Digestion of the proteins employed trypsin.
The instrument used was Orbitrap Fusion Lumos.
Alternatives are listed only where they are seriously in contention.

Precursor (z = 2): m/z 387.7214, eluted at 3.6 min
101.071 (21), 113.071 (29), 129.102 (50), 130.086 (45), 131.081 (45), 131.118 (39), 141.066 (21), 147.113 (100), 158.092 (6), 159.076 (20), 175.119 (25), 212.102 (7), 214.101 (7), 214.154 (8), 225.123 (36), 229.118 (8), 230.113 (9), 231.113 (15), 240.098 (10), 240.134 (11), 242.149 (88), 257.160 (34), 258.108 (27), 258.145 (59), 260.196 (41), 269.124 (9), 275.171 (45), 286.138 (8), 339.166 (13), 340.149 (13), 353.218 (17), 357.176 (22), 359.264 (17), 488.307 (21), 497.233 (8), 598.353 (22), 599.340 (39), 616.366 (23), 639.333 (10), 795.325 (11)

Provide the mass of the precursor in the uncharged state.
Mass (neutral) 773.428 Da, computed as (m/z − 1.00728) × 2.

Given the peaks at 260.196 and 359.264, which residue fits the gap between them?
A difference of 99.068 is observed; it matches valine (V), residue mass 99.068.

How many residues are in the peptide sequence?
Peptide length = 7 residues.

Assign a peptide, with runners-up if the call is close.
  GTQEVLK [99%]

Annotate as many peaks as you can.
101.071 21 immonium Q
113.071 29 n/a
129.102 50 y1-H2O
130.086 45 y1-NH3
131.081 45 a2
131.118 39 n/a
141.066 21 b2-H2O
147.113 100 y1
158.092 6 n/a
159.076 20 b2
175.119 25 n/a
212.102 7 n/a
214.101 7 n/a
214.154 8 n/a
225.123 36 n/a
229.118 8 n/a
230.113 9 n/a
231.113 15 n/a
240.098 10 n/a
240.134 11 n/a
242.149 88 n/a
257.160 34 n/a
258.108 27 n/a
258.145 59 n/a
260.196 41 y2
269.124 9 b3-H2O
275.171 45 n/a
286.138 8 n/a
339.166 13 int(QEV-H2O)
340.149 13 n/a
353.218 17 n/a
357.176 22 int(QEV)
359.264 17 y3
488.307 21 y4
497.233 8 b5-H2O
598.353 22 y5-H2O
599.340 39 y5-NH3
616.366 23 y5
639.333 10 n/a
795.325 11 n/a

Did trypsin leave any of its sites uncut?
There are none.

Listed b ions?
b2.

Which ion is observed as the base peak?
The identity of the m/z 147.113 peak is y1: the last residue (K), charge 1+.